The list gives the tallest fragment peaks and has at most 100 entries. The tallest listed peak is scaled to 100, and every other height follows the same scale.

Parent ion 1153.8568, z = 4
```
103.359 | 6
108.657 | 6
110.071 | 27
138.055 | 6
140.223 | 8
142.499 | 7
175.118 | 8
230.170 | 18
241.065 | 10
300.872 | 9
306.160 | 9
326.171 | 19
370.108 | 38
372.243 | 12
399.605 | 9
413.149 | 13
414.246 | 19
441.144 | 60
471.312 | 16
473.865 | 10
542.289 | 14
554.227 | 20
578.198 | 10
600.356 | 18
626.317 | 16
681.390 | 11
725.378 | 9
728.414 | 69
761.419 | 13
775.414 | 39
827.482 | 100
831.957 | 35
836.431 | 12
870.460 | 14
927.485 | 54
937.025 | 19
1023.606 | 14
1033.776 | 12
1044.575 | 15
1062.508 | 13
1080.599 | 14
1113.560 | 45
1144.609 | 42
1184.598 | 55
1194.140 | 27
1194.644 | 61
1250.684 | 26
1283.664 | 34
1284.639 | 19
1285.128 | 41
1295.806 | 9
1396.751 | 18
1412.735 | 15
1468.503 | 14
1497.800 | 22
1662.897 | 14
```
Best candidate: (tmt)-AAVEQVPVEPYHIPLSQAEVIQEGSDVTLVAWGTQVHVMR
Confidence: very strong
Molecular formula: C204[13C]4H328N53[15N]O62S; Calculated monoisotopic mass: 4611.3998 Da; Mass error: -0.4 ppm; Bond coverage: 23 of 39; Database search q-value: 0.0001; Observed mass: 4611.398 Da
Fragment annotation: 175.118 [y1 +R]; 306.160 [y2 +M]; 542.289 [y4 +HV]; 870.460 [y7 +TQV]; 927.485 [y8 +G]; 1113.560 [y9 +W]; 1184.598 [y10 +A]; 1283.664 [y11 +V]; 1396.751 [y12 +L]; 1497.800 [y13 +T]; 372.243 [b2 +(tmt)-AA]; 471.312 [b3 +V]; 600.356 [b4 +E]; 728.414 [b5 +Q]; 827.482 [b6 +V]; 1023.606 [b8 +PV]; 775.414 [b12^2]; 1662.897 [b13 +I]; 831.957 [b13^2]; 937.025 [b15^2 +PL]; 1044.575 [b17^2 +SQ]; 1144.609 [b19^2 +AE]; 1194.140 [b20^2 +V]; 1250.684 [b21^2 +I]; 326.171 [internal-PVE]; 626.317 [internal-PLSQAE]; 110.071 [Imm-H]; 230.170 [tag ion]; 1194.644 [b20^2 isotope]

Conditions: Sample source (organism): Felis catus. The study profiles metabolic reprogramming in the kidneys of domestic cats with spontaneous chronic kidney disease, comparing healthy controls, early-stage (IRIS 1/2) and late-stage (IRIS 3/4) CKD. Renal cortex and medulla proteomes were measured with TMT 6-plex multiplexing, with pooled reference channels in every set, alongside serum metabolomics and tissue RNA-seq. The sample: material: kidney medulla. Proteins were digested with trypsin. The mass spectrometer used for acquisition was Orbitrap Fusion Lumos.